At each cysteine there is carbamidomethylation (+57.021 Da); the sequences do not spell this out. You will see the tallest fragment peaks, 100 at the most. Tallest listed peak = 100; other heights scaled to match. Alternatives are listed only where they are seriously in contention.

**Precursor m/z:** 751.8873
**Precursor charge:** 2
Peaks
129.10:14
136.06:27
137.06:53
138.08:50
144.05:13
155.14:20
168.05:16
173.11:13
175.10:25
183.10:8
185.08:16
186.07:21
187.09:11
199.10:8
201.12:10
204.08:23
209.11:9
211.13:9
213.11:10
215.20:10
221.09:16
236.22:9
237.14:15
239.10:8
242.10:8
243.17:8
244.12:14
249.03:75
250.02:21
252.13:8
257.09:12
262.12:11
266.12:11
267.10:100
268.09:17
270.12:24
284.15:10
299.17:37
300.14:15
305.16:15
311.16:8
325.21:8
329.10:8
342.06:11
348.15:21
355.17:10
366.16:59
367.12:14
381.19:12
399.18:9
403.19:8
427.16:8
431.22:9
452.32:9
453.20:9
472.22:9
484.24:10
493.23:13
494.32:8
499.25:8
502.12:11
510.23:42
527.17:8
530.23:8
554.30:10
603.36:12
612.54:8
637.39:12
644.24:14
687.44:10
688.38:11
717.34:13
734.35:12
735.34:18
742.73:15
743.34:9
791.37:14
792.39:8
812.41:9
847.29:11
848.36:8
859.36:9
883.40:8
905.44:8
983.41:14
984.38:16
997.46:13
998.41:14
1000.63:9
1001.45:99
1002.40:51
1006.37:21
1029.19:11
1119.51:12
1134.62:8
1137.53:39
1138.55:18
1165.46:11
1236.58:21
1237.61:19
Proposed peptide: EHVK[+8.0142]PLFNMEDK[+8.0142]
Probability correct: 99%
Calculated mass: 1501.7570 Da
Intensity explained: 45%
Cleavages seen: 10 of 11
Protein match: Bleomycin hydrolase (BLMH, Q13867)
Taxon: Homo sapiens
Measured neutral mass: 1501.760 Da
Residues whose order the peaks leave open: P5-L6
Peaks accounted for: 137.06 y1-H2O, 155.14 y1, 239.10 a2, 249.03 b2-H2O, 252.13 y2-H2O, 267.10 b2, 270.12 y2, 348.15 b3-H2O, 366.16 b3, 367.12 b3 isotope, 381.19 y3-H2O, 399.18 y3, 484.24 b4-H2O, 502.12 b4, 530.23 y4, 644.24 y5, 687.44 y11^2+, 791.37 y6, 792.39 y6 isotope, 983.41 y8-H2O, 984.38 y8-NH3, 1001.45 y8, 1002.40 y8 isotope, 1119.51 y9-H2O, 1137.53 y9, 1138.55 y9 isotope, 1236.58 y10, 1237.61 y10 isotope

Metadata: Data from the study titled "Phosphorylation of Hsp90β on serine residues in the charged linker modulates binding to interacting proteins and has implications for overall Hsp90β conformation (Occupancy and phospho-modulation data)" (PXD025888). Sample from Homo sapiens. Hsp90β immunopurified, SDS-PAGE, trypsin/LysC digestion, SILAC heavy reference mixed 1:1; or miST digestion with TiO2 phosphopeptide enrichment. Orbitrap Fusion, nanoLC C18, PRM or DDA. Acquired on Orbitrap Fusion. The fragment scans are low resolution (about ±0.5 m/z).